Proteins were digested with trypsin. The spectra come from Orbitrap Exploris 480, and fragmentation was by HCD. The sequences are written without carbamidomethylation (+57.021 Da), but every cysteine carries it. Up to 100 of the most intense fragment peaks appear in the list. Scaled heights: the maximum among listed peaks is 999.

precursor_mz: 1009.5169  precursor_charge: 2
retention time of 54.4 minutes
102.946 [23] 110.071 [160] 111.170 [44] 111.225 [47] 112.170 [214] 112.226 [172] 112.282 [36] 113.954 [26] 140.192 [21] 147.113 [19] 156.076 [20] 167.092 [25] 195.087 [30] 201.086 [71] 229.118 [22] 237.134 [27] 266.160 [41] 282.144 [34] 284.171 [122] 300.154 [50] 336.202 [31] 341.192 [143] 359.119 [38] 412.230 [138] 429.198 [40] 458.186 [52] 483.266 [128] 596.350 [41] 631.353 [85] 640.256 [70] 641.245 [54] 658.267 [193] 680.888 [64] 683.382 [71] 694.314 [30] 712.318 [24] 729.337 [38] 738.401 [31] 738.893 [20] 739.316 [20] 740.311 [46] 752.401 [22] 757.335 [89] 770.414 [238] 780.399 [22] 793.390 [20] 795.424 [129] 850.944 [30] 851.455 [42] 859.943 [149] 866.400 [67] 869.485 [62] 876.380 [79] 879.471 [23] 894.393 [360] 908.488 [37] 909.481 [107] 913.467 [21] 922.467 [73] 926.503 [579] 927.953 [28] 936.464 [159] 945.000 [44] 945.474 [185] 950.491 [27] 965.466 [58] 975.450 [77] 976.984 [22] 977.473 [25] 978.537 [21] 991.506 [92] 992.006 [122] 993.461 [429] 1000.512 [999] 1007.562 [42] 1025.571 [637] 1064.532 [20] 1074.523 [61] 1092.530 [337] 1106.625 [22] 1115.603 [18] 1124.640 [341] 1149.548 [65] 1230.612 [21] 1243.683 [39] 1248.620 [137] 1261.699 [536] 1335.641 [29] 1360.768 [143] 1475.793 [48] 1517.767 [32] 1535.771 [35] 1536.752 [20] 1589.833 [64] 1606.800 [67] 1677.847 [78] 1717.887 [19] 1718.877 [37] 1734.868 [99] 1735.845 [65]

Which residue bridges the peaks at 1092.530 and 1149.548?
Observed 57.018, residue mass 57.021, matched to glycine (G).

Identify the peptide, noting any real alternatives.
- EAVENDVHVVGVSSLAAGHK	0.99

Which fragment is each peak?
y1: 147.113
y2: 284.171
y3: 341.192
y4: 412.230
y5: 483.266
y6: 596.350
y7: 683.382
y8: 770.414
y9: 869.485
y10: 926.503
y11: 1025.571
y12: 1124.640
y13: 1261.699
y13(2+): 631.353
y14: 1360.768
y14(2+): 680.888
y15: 1475.793
y15(2+): 738.401
y16: 1589.833
y16(2+): 795.424
y17: 1718.877
y17(2+): 859.943
y18(2+): 909.481
y19(2+): 945.000
b2: 201.086
b3: 300.154
b4: 429.198
b6: 658.267
b7: 757.335
b8: 894.393
b9: 993.461
b10: 1092.530
b11: 1149.548
b12: 1248.620
b13: 1335.641
b15: 1535.771
b16: 1606.800
b17: 1677.847
b18: 1734.868
b19(2+): 936.464
y2-H2O: 266.160
y8-H2O: 752.401
y10-H2O: 908.488
y11-H2O: 1007.562
y12-H2O: 1106.625
y13-H2O: 1243.683
y17-H2O(2+): 850.944
b3-H2O: 282.144
b6-H2O: 640.256
b6-NH3: 641.245
b7-NH3: 740.311
b8-H2O: 876.380
b9-H2O: 975.450
b10-H2O: 1074.523
b12-H2O: 1230.612
b15-H2O: 1517.767
b19-NH3(2+): 927.953
a7: 729.337
a8: 866.400
a9: 965.466
a10: 1064.532
parent-H2O(2+): 1000.512
internal GH-CO: 167.092
internal GH: 195.087
internal VE: 229.118
internal VH: 237.134
internal VHV: 336.202
internal END: 359.119
internal VEND: 458.186
imm. H: 110.071

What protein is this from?
methylmalonyl-CoA mutase (BT_2090, Q8A5Z6, Bacteroides thetaiotaomicron), residues 632 to 651; it is shared, with other genes numbering 5.